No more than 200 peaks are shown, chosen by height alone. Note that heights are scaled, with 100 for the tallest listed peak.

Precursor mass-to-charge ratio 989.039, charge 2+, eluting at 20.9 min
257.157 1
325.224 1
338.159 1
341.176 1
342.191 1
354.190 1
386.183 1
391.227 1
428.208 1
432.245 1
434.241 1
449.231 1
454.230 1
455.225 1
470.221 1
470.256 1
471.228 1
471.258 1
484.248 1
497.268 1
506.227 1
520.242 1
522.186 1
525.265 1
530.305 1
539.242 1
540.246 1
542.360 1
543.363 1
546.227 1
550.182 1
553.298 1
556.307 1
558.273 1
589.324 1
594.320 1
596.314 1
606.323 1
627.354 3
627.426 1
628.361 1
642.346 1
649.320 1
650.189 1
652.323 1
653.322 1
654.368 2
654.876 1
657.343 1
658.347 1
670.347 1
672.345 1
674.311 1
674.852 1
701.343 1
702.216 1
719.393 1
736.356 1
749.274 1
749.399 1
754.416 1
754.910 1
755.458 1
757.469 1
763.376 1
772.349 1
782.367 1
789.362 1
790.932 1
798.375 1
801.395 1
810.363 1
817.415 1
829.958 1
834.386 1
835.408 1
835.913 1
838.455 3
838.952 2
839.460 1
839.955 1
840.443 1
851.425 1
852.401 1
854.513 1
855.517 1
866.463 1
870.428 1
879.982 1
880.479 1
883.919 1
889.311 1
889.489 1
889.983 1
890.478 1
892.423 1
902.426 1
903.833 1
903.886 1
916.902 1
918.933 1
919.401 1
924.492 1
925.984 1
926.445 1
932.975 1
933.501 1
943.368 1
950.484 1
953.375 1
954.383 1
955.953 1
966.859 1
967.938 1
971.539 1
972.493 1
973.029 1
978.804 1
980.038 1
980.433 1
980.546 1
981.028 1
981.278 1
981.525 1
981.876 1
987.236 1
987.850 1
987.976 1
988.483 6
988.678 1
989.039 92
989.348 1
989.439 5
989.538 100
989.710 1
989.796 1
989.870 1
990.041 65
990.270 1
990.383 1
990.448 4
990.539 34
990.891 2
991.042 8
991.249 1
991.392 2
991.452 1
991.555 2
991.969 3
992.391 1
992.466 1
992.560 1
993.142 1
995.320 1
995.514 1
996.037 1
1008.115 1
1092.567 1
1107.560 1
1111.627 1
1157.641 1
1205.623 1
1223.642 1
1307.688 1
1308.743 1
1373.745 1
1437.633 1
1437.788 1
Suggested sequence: ISTPAAEPVQEVKPVQQR
Probability: 0.90
Also possible: n/a
PTMs: none | Chemical formula: C86H145N25O28 | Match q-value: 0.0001
Marked peaks: internal-VKP = 325.224; internal-EPVQ = 454.230; b5 = 470.256; y4 = 530.305; internal-PVQEV = 553.298; y9^2 = 556.307; y5 = 627.354; y5 isotope = 628.361; a7 = 642.346; b7-H2O = 652.323; b7-H2O isotope = 653.322; y11^2 = 654.368; b7 = 670.347; y13^2 = 754.416; y6 = 755.458; y15-NH3^2 = 829.958; y15^2 = 838.455; y15^2 isotope = 838.952; y15^2 2nd isotope = 839.460; y15^2 3rd isotope = 839.955; y7 = 854.513; y7 isotope = 855.517; b9 = 866.463; y16-H2O^2 = 879.982; y16-H2O^2 isotope = 880.479; p-H2O^2 = 980.038; p-H2O^2 isotope = 980.546; p^2 = 989.039; p^2 isotope = 989.538; y9 = 1111.627; b12-NH3 = 1205.623

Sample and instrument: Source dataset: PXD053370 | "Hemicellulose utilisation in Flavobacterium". The sample was obtained from Flavobacterium sp. F52. Conditions of this sample: strain: DSM2064 (UW101); material: whole cells; medium: minimal A medium with xyloglucan. Proteins were subjected to digestion with trypsin. Instrument used: Orbitrap Fusion.